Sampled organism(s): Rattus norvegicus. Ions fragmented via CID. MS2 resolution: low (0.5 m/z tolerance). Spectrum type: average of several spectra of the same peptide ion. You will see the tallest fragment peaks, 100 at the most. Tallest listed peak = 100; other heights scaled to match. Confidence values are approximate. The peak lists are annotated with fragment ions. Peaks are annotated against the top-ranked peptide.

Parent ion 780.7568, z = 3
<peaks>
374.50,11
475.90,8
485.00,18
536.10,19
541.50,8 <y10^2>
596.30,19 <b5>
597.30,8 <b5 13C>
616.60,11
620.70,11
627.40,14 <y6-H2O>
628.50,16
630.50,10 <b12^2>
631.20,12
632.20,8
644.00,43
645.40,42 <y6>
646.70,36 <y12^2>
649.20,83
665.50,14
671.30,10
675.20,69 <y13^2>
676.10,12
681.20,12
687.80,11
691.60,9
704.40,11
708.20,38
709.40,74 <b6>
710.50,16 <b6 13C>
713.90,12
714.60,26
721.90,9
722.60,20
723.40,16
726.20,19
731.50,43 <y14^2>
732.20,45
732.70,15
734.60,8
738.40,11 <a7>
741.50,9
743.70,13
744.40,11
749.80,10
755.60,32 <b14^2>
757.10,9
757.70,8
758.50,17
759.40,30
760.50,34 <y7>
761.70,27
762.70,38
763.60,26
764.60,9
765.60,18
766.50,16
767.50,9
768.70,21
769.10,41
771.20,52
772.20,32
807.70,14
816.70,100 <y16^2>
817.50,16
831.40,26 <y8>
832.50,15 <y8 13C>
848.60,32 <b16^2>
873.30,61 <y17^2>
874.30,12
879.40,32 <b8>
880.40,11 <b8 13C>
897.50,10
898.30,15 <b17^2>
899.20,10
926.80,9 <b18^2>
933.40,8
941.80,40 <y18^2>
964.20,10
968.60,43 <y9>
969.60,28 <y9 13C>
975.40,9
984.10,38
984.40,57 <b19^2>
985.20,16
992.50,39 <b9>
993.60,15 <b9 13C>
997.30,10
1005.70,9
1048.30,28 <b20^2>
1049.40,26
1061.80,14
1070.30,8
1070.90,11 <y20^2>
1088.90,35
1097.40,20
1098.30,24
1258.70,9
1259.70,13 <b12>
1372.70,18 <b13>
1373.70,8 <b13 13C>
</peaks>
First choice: AEEEHLGILGPLIHADVGDKVK
Confidence in the match: 99%
Modifications: none
Formula: C104H170N28O33
Explained intensity: 45%
Bond coverage: 16 of 21
Order not fixed by the main ion series: A1-E2, G7-I8, P11-L12, V21-K22